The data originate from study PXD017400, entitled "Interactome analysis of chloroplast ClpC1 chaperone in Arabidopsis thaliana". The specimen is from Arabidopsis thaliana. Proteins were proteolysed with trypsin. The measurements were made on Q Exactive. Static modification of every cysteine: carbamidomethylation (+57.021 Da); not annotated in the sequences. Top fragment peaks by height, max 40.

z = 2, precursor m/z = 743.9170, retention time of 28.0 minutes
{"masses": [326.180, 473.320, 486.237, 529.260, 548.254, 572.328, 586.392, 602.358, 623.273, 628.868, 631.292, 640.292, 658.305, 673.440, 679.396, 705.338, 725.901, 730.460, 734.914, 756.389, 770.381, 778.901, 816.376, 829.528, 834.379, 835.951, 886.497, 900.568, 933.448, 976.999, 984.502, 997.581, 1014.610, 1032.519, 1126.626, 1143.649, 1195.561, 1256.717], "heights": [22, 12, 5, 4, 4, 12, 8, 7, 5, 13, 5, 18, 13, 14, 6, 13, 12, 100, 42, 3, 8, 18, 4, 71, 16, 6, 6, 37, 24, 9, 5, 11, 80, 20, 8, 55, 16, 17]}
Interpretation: ETLENAVGSIGIRK
Match confidence: 0.99
Elemental formula: C63H111N19O22; Calculated monoisotopic mass: 1485.8151 Da; Precursor mass error: +2.9 ppm; Matched intensity: 70%; Backbone bonds with an ion: 9 of 13
Peak annotations:
- 473.320: y(4)
- 572.328: y(11)++
- 628.868: y(12)++
- 640.292: b(6)-H2O
- 658.305: b(6)
- 673.440: y(6)
- 679.396: y(13)++
- 730.460: y(7)
- 734.914: prec-H2O++
- 829.528: y(8)
- 900.568: y(9)
- 997.581: y(10)-NH3
- 1014.610: y(10)
- 1126.626: y(11)-NH3
- 1143.649: y(11)
- 1256.717: y(12)